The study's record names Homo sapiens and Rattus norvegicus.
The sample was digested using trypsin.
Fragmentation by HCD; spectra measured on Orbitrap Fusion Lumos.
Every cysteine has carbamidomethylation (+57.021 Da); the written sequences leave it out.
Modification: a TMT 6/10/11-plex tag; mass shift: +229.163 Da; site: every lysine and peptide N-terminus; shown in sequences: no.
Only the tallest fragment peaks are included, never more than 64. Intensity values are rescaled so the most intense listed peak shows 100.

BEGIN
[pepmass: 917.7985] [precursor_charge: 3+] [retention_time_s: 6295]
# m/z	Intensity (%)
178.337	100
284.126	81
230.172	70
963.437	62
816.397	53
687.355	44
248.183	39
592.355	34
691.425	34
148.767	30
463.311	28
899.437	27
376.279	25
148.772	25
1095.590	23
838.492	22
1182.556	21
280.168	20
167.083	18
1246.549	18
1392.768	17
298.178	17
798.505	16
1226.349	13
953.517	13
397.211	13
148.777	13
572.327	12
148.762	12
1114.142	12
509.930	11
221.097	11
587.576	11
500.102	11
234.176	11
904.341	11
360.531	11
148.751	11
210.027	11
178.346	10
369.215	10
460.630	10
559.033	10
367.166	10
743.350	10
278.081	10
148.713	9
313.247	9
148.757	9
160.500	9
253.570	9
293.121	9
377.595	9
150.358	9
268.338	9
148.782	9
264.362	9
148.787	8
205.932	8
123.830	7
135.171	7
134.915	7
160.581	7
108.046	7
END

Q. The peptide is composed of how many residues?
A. Residues: 21.

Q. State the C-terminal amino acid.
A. Lysine [K].

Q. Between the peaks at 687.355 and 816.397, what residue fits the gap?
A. Delta = 129.042; match: glutamate (E) (residue mass 129.043).

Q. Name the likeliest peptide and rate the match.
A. {"VENDEM(ox)PADLPSLAADFVESK": 0.99}

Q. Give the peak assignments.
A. whole tag 230.17; int LPS-H2O 280.17; int PAD 284.13; int LPS 298.18; int PSLA 369.22; y_1 376.28; int PADL 397.21; y_2 463.31; b_3 572.33; y_3 592.36; b_4 687.36; y_4 691.43; b_5 816.40; y_5 838.49; b_6-CH4SO 899.44; y_6 953.52; b_6 963.44; y_8 1095.59; b_9-CH4SO 1182.56; b_9 1246.55; y_11 1392.77

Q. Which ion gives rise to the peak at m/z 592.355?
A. The peak at m/z 592.355 belongs to y_3, i.e. the last 3 residues (ESK), charge 1+.

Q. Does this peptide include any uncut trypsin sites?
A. None.

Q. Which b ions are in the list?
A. b3, b4, b5, b6 and b9.